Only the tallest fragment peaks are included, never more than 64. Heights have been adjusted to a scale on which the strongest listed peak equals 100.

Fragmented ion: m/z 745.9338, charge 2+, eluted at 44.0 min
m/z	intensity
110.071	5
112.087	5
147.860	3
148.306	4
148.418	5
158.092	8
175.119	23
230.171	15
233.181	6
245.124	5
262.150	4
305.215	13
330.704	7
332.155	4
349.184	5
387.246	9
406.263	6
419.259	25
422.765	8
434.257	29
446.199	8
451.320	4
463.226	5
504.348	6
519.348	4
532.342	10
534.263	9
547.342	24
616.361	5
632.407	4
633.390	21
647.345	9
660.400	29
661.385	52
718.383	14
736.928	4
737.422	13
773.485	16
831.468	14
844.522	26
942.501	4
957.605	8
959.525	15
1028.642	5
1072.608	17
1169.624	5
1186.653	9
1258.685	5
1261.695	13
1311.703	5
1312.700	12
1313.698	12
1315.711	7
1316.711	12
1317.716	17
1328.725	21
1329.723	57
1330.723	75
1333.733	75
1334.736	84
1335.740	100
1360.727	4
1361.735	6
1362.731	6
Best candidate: (tmtpro)-NLQLALANSSR - confident, 99%
Molecular formula: C57[13C]7H112N18[15N]2O20
Error: -0.5 ppm
Intensity explained: 29%
Bonds covered: 10 of 10
Source protein: DNA topoisomerase 2-binding protein 1 (TOPBP1, Q92547)
Protein positions: 870-880
Observed mass: 1489.853 Da
Residues the ladder does not order: none
Marked peaks:
ion	m/z
imm(R-NH3)	112.09
y1-NH3	158.09
y1	175.12
y2-NH3	245.12
y2	262.15
cleaved tag	305.22
y3-NH3	332.16
y3	349.18
b1	419.26
y4-NH3	446.20
y4	463.23
a2	504.35
b2	532.34
y5	534.26
a3	632.41
y6	647.35
b3	660.40
y7	718.38
parent-H2O²⁺	736.93
parent-NH3²⁺	737.42
b4	773.49
y8	831.47
b5	844.52
y9-NH3	942.50
b6	957.61
y9	959.53
b7	1028.64
y10	1072.61

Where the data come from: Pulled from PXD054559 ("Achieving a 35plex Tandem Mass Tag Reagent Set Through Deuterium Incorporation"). Taxonomy: Homo sapiens. Experimental condition: material: cells. Peptides were produced with trypsin as the protease. The fragments were produced by HCD.